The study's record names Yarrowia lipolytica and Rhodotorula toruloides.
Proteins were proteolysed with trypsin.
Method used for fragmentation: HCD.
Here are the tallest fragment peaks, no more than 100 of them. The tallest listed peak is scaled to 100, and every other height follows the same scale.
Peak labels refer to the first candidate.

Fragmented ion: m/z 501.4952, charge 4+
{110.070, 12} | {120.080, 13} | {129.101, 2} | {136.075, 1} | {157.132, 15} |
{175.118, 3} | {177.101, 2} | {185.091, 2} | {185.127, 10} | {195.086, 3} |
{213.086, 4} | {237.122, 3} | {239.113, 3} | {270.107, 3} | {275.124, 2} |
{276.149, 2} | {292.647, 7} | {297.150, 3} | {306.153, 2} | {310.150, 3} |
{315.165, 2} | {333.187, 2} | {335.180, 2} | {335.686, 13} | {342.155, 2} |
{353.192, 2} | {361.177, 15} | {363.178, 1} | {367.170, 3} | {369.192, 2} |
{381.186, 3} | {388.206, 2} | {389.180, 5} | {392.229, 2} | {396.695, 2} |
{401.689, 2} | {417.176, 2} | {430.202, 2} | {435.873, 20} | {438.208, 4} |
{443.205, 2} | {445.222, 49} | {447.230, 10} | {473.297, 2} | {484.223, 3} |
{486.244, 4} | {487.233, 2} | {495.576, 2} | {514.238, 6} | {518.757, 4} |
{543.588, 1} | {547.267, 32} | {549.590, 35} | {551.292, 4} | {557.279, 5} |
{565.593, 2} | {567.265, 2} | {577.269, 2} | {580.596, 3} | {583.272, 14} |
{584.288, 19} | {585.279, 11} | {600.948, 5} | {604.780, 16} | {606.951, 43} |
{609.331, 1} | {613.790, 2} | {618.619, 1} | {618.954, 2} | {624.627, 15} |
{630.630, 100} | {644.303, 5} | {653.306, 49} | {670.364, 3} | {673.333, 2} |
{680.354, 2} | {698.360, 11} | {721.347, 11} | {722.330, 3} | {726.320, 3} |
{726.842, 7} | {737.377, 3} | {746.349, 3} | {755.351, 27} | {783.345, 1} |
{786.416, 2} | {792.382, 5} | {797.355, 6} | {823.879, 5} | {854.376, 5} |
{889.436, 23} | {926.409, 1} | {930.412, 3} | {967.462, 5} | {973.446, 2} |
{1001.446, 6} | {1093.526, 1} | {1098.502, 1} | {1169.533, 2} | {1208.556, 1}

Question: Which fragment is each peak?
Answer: 175.118 -> y1+ +R | 333.187 -> y3+ +AS | 447.230 -> y4+ +N | 584.288 -> y5+ +H | 292.647 -> y5++ | 721.347 -> y6+ +H | 361.177 -> y6++ | 792.382 -> y7+ +A | 396.695 -> y7++ | 889.436 -> y8+ +P | 445.222 -> y8++ | 297.150 -> y8+++ | 518.757 -> y9++ +F | 1093.526 -> y10+ +G | 547.267 -> y10++ | 1208.556 -> y11+ +D | 604.780 -> y11++ | 653.306 -> y12++ +P | 435.873 -> y12+++ | 726.842 -> y13++ +F | 755.351 -> y14++ +G | 823.879 -> y15++ +H | 549.590 -> y15+++ | 583.272 -> y16+++ +T | 606.951 -> y17+++ +A | 630.630 -> y18+++ +A | 185.127 -> b2+ +IA | 551.292 -> b6+ | 276.149 -> b6++ | 698.360 -> b7+ +F | 967.462 -> b10+ +PDG | 430.202 -> y4-NH3+ | 567.265 -> y5-NH3+ | 644.303 -> y12-H2O++ | 746.349 -> y14-H2O++ | 680.354 -> b7-H2O+ | 157.132 -> a2+ | 670.364 -> a7+ | 185.091 -> int(PD-CO) | 195.086 -> int(HG) | 213.086 -> int(PD) | 239.113 -> int(TH) | 270.107 -> int(PDG) | 275.124 -> int(HH) | 306.153 -> int(PAH) | 310.150 -> int(ATH) | 342.155 -> int(HGF) | 367.170 -> int(ATHG) | 381.186 -> int(AATH) | 417.176 -> int(GFPD) | 443.205 -> int(THGF) | 110.070 -> imm H | 120.080 -> imm F

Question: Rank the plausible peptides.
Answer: IAATHGFPDGFPAHHNASR
Reliability: near certain, 99%

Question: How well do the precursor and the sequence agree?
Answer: Theoretical m/z 501.4962; mass error -2.0 ppm.

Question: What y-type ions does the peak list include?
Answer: y1, y3, y4, y5, y6, y7, y8, y9, y10, y11, y12, y13, y14, y15, y16, y17 and y18.

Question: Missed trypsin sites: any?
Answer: None present.